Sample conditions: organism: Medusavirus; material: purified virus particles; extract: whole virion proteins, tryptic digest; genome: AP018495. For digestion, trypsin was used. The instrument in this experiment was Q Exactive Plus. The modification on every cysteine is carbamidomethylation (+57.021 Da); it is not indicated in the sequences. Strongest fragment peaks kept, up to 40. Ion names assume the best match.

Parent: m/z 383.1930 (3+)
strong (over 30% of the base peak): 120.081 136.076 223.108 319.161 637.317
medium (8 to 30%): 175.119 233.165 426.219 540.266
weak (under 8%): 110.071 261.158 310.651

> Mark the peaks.
175.119 y1 | 426.219 y3 | 540.266 y4 | 637.317 y5 | 319.161 y5 2+ | 261.158 b2 | 310.651 y5-NH3 2+ | 233.165 a2 | 110.071 imm. H | 120.081 imm. F | 136.076 imm. Y

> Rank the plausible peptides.
IFSYPNNHR
ID confidence: very strong, 99%